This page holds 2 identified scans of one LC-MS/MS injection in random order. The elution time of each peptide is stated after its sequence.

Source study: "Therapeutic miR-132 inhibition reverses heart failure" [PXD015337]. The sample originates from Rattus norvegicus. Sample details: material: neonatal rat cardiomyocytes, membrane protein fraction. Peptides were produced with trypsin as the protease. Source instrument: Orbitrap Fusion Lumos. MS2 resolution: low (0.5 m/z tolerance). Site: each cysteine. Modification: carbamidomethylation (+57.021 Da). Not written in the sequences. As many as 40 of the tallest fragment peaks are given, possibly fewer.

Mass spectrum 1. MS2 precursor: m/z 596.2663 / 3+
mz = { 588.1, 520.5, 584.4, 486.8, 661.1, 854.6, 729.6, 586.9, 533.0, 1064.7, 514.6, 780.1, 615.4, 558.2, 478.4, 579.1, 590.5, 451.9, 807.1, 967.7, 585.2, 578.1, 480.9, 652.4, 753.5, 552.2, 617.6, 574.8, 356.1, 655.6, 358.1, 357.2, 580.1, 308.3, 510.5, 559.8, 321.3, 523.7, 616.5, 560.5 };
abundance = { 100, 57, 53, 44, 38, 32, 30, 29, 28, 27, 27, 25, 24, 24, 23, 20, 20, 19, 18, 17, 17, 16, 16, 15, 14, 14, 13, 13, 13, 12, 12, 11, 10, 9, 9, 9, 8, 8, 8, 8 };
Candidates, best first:
- DLTHSDSESSLHTSDR - very high
What each peak is: 308.3 is y5 2+, 451.9 is y8 2+, 478.4 is y4, 486.8 is b9 2+ or y13 3+, 520.5 is y14 3+, 558.2 is y15 3+, 559.8 is y10 2+, 586.9 is b11 2+, 590.5 is parent-H2O 3+, 615.4 is y5, 616.5 is y5 13C, 617.6 is y11 2+, 655.6 is b12 2+, 661.1 is y12 2+, 729.6 is y13 2+, 780.1 is y14 2+, 807.1 is b15 2+
tR = 13.4 min

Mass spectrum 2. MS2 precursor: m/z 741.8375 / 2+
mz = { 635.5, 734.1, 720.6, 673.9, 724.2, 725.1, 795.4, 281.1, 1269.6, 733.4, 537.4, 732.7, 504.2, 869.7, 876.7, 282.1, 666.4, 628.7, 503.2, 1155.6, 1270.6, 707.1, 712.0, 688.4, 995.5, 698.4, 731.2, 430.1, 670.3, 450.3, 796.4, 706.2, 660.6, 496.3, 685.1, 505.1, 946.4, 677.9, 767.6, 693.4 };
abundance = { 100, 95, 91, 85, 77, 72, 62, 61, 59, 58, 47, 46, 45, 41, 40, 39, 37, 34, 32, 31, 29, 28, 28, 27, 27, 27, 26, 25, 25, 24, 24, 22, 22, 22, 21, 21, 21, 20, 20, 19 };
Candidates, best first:
- NVNCSIEESFQR - very high
What each peak is: 450.3 is y3, 537.4 is y4, 635.5 is y10 2+, 666.4 is y5, 670.3 is b6-H2O, 685.1 is y11 2+, 688.4 is b6, 732.7 is parent-H2O 2+, 795.4 is y6, 796.4 is y6 13C, 946.4 is b8, 995.5 is y8, 1155.6 is y9, 1269.6 is y10, 1270.6 is y10 13C
tR = 36.9 min